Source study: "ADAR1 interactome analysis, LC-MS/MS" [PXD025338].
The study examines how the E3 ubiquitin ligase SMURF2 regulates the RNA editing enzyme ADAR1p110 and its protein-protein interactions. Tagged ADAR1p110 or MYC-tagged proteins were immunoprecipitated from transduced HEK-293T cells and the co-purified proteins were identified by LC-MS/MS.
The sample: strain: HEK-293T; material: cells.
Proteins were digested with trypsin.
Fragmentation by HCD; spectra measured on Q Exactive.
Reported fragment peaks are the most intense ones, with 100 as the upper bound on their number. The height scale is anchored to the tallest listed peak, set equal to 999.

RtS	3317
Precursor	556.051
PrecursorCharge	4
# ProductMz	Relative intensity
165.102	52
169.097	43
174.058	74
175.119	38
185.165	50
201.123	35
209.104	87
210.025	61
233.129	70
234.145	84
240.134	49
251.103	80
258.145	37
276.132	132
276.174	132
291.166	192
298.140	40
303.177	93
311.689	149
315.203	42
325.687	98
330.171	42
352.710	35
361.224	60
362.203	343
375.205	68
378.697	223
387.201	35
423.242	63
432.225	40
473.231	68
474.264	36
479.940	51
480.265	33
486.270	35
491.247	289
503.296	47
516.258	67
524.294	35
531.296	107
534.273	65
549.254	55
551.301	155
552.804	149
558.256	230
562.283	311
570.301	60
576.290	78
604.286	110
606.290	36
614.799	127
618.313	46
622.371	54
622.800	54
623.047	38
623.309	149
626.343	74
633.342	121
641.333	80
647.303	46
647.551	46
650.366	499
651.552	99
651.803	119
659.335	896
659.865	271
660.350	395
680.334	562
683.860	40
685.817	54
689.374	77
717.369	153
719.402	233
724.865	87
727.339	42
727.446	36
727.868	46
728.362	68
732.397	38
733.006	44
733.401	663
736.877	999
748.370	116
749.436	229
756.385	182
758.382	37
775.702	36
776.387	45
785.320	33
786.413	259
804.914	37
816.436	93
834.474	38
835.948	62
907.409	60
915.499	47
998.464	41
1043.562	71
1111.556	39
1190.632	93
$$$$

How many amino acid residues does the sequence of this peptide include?
It contains 20 residues.

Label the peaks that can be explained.
234.145,y2 +SK
291.166,y3 +G
362.203,y4 +A
491.247,y5 +E
562.283,y6 +A
659.335,y7 +P
330.171,y7++
756.385,y8 +P
378.697,y8++
623.309,y12++
680.334,y13++ +N
736.877,y14++ +I
786.413,y15++ +V
835.948,y16++ +V
276.174,b2 +FK
423.242,b3 +F
551.301,b4 +Q
650.366,b5 +V
325.687,b5++
749.436,b6 +V
659.865,b11++
733.401,b12++ +F
473.231,y5-H2O
641.333,y7-H2O
614.799,y12-NH3++
727.868,y14-H2O++
728.362,y14-NH3++
534.273,b4-NH3
633.342,b5-NH3
732.397,b6-NH3
480.265,b8-NH3++
622.371,a5
169.097,internal-PA
276.132,internal-FQ
298.140,internal-PAE
375.205,internal-FQV
503.296,internal-KFQV

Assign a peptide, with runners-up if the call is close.
FKFQVVINGREFPPAEAGSK
ID confidence: 99%

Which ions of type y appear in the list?
y2, y3, y4, y5, y6, y7, y8, y12, y13, y14, y15 and y16.